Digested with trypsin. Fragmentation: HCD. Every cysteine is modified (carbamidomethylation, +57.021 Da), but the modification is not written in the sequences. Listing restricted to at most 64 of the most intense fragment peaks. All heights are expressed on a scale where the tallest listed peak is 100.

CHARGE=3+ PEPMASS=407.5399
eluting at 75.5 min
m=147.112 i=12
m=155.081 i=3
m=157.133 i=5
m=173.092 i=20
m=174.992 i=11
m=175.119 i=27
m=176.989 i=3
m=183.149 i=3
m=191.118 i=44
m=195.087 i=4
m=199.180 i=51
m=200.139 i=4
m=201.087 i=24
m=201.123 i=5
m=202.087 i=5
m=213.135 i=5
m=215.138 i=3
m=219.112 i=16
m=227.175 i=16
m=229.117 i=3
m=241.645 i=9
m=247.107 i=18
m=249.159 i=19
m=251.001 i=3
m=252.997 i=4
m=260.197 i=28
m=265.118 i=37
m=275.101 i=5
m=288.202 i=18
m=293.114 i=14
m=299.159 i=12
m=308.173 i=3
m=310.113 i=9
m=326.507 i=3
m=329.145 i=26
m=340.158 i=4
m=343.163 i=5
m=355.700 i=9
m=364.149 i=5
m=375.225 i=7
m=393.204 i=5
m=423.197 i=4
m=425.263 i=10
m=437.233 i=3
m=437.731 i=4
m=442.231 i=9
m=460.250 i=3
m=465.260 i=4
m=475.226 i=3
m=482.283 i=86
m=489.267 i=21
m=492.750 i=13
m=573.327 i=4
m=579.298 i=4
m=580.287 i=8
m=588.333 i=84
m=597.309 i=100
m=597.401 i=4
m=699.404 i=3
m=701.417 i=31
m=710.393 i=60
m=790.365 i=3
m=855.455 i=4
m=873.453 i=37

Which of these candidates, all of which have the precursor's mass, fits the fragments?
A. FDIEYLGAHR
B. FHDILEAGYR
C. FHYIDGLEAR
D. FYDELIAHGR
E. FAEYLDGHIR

E, that is, FAEYLDGHIR.

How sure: confident
Peak labels:
175.119,y1
288.202,y2
425.263,y3
213.135,y3 2+
482.283,y4
241.645,y4 2+
597.309,y5
299.159,y5 2+
710.393,y6
355.700,y6 2+
873.453,y7
437.233,y7 2+
219.112,b2
465.260,y4-NH3
579.298,y5-H2O
580.287,y5-NH3
492.750,y8-H2O 2+
191.118,a2
173.092,int(AE-CO)
195.087,int(GH)
201.087,int(AE)
201.123,int(LD-CO)
229.117,int(LD)
265.118,int(EY-CO)
275.101,int(EY-H2O)
293.114,int(EY)
308.173,int(GHI)
310.113,int(DGH)
364.149,int(AEY)
423.197,int(LDGH)